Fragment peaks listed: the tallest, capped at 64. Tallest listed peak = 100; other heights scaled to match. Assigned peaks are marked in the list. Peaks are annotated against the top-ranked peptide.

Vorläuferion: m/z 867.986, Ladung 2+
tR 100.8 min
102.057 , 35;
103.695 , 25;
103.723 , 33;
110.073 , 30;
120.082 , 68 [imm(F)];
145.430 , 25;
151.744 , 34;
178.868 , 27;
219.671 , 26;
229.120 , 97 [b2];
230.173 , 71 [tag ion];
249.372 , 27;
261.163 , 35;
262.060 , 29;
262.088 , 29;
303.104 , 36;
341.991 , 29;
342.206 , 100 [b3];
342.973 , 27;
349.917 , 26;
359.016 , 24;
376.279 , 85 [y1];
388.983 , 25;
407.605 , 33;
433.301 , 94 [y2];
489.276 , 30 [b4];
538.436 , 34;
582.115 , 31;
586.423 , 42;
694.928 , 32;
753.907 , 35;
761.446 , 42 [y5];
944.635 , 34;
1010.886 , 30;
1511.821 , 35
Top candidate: DIIFLLDGSDNVGK[+229.1629]
Confidence in the match: 0.85
Competing matches: another sequence or form (confidence 0.15)
Modifications: a TMT 6/10/11-plex tag on K14
Monoisotopic mass: 1733.9403 Da
Matched intensity: 41%
Order taken from the database: D1-I2, L5-S9, D10-V12

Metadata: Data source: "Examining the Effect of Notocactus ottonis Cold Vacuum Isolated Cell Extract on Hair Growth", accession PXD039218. Skin proteins extracted, FASP trypsin digestion, TMT 10-plex labelling, basic pH reversed-phase stage-tip fractionation into 12 fractions, LC-MS/MS on Q Exactive. Protein cleavage by trypsin. Instrument: Q Exactive; fragmentation: HCD.